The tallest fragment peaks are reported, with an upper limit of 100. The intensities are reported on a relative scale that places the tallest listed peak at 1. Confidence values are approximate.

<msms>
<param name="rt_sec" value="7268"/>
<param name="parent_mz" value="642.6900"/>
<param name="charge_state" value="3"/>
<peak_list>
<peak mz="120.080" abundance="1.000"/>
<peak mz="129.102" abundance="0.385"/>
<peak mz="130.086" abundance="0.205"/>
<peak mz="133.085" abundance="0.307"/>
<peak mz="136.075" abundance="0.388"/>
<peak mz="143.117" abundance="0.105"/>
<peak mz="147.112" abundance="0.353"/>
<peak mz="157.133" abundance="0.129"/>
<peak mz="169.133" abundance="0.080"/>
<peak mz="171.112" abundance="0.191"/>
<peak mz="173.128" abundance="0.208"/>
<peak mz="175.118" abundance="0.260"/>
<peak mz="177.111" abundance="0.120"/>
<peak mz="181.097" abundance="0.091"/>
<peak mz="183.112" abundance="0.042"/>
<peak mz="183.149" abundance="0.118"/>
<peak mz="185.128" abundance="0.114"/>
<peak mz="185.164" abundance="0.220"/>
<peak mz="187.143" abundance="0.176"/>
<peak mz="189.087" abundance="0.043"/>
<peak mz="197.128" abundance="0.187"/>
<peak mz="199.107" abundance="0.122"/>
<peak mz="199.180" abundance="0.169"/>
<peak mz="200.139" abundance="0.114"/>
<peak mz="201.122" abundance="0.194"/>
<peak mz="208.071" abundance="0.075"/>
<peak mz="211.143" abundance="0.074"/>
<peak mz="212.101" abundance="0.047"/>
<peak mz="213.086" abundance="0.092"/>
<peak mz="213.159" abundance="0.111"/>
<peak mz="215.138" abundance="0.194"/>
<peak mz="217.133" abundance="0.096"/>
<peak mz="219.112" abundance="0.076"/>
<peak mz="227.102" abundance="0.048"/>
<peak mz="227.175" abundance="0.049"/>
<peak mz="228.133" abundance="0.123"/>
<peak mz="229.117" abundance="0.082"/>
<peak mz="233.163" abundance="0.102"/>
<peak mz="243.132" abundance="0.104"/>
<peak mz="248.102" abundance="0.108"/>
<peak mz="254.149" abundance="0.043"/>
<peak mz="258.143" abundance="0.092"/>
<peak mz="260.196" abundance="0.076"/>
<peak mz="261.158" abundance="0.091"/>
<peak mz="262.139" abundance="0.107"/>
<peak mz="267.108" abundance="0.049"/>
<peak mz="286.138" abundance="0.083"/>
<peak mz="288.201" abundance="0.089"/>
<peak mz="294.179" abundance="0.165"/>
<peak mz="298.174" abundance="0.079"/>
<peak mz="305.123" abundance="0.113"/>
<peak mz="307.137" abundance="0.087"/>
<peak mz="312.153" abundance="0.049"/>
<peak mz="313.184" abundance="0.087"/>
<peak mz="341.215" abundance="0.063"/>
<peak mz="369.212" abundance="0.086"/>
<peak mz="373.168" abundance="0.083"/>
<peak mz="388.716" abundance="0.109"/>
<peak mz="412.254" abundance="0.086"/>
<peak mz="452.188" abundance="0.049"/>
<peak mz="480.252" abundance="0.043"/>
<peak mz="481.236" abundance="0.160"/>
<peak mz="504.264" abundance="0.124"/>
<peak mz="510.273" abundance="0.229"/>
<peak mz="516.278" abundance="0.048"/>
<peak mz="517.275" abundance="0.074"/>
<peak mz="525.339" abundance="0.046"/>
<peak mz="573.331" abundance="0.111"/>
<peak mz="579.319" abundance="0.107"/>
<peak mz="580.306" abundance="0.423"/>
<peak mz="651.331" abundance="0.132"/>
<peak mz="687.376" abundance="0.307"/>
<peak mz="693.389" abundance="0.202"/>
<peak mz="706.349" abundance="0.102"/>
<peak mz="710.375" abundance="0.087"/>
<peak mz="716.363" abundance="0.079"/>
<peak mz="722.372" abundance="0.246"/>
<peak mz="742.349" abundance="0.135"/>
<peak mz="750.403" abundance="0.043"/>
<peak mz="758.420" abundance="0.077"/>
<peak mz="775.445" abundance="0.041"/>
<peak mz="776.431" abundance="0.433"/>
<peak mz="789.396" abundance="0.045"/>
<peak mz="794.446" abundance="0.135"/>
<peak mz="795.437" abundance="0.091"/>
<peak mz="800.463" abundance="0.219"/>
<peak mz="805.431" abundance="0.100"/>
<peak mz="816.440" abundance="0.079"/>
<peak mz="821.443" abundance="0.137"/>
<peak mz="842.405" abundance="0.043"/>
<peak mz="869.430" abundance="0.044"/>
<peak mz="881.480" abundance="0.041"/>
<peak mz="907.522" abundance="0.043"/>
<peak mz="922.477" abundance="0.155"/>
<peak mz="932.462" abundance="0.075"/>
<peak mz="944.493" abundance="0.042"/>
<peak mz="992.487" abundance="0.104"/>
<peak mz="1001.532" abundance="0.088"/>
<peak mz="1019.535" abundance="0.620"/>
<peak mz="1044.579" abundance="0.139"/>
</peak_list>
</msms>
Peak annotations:
y1 147.112
y2 262.139
y4 504.264
y5 651.331
y6 722.372
y7 821.443
y8 922.477
y9 1019.535
y9^2+ 510.273
b2 267.108
b4 481.236
b5 580.306
b6 693.389
b7 794.446
b8 907.522
y1-18 129.102
y1-17 130.086
y3-18 373.168
y9-18 1001.532
b7-18 776.431
b7-18^2+ 388.716
b16-18^2+ 881.480
internal PTV 298.174
internal PTVA 369.212
internal PTVAF 516.278
imm F 120.080
Best match: HQ[+0.9840]TLVLTLPTVAFLEDK
Estimated probability: 99%
Error: -1.5 ppm
Backbone bonds with an ion: 13 of 16
Observed mass: 1925.048 Da
Order not fixed by the main ion series: H1-Q2, T3-L4, L14-E15

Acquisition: The biological source of the sample is Homo sapiens. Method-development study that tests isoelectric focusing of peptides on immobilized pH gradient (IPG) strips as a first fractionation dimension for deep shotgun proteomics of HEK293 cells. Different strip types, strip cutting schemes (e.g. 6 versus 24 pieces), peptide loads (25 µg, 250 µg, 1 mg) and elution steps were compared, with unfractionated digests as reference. Sample conditions: run type: fraction series; strain: HEK293; material: cells; dose: 1 mg peptide; fraction: 02. The enzyme used for digestion was trypsin. Spectra were acquired by HCD fragmentation.